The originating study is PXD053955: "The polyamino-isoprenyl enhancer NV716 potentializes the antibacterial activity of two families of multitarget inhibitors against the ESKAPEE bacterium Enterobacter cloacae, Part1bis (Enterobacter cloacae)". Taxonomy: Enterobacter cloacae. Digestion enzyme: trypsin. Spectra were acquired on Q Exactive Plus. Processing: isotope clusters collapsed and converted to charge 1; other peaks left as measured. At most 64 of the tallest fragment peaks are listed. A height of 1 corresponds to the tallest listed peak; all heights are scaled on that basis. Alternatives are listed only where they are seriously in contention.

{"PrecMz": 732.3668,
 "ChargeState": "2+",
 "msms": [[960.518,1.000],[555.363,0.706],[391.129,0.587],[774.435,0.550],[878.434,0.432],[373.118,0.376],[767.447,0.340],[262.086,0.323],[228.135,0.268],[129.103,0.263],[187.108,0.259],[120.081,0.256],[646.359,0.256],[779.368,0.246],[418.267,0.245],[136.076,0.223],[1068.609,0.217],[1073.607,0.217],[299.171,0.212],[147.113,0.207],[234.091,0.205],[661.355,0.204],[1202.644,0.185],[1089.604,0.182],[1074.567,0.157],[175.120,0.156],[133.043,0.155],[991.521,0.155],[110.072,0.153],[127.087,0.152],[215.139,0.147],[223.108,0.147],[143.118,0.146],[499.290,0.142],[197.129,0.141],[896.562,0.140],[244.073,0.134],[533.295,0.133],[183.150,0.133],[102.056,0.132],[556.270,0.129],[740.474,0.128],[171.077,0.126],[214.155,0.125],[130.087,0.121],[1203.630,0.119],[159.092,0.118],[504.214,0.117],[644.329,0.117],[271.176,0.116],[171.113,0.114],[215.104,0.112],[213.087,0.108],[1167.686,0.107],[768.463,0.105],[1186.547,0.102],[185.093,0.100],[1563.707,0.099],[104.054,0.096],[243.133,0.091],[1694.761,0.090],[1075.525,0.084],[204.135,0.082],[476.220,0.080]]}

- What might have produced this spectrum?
  C[+57.0215]TEIWLQDGLTK (confidence 99%)

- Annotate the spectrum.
  102.056: E immonium | 129.103: y1-H2O | 130.087: y1-NH3 | 133.043: a1 | 147.113: y1 | 159.092: W immonium | 234.091: a2 | 244.073: b2-H2O | 262.086: b2 | 373.118: b3-H2O | 391.129: b3 | 418.267: y4 | 476.220: a4 | 504.214: b4 | 533.295: y5 | 644.329: y6-NH3 | 661.355: y6 | 774.435: y7 | 960.518: y8 | 1073.607: y9 | 1202.644: y10

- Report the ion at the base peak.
  The peak at m/z 960.518 is y8: the last 8 residues (WLQDGLTK), charge 1+.

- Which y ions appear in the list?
  y1, y4, y5, y6, y7, y8, y9 and y10.

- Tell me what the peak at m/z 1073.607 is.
  The peak at m/z 1073.607 is y9: the last 9 residues (IWLQDGLTK), charge 1+.